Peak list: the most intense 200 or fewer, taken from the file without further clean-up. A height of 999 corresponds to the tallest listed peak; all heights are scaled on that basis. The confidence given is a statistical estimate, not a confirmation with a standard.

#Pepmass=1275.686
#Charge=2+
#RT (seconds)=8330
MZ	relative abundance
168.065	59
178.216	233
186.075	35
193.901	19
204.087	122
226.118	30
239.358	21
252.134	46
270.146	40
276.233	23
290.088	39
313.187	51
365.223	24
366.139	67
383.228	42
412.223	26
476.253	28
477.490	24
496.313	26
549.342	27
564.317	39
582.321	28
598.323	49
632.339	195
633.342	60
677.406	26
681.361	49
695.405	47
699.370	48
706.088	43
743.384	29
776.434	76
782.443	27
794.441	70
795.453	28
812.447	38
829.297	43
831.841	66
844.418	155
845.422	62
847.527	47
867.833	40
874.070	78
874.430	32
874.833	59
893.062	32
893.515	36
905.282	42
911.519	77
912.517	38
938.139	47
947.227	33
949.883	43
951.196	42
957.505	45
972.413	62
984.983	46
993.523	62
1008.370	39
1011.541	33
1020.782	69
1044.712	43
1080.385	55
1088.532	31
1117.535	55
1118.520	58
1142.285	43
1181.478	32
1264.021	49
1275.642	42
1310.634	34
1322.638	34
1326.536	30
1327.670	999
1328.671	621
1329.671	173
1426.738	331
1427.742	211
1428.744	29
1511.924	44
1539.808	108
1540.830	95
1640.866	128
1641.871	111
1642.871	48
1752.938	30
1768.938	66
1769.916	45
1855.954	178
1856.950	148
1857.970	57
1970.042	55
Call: LAQPATLSQTIVPIC(cam)LPDSGLAER
Estimated confidence: 99%
Modifications: carbamidomethylation on C15
Matched intensity: 59%
Backbone bonds with an ion: 12 of 23
Precursor neutral mass: 2549.357 Da
Peak identities: 226.12 int(QP), 252.13 int(PAT-H2O), 270.15 int(PAT), 313.19 b3, 383.23 int(PATL), 564.32 b6-H2O, 582.32 b6, 598.32 int(PATLSQ), 632.34 y6, 633.34 y6 isotope, 677.41 b7-H2O, 695.41 b7, 782.44 b8, 844.42 y8, 845.42 y8 isotope, 957.51 y9, 1011.54 b10, 1117.54 y10, 1310.63 y12-NH3, 1327.67 y12, 1328.67 y12 isotope, 1329.67 y12 2nd isotope, 1426.74 y13, 1427.74 y13 isotope, 1428.74 y13 2nd isotope, 1539.81 y14, 1640.87 y15, 1641.87 y15 isotope, 1642.87 y15 2nd isotope, 1768.94 y16, 1855.95 y17, 1856.95 y17 isotope

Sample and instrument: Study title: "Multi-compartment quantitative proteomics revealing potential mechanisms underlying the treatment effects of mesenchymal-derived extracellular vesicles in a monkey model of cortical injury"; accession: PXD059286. Taxonomy: Macaca mulatta. Sample conditions: material: depleted plasma; health: cortical injury of primary motor cortex; time: 14 days after injury (before second infusion). The enzyme used for digestion was trypsin. For these measurements the instrument was Orbitrap Fusion Lumos and fragmentation was done by HCD.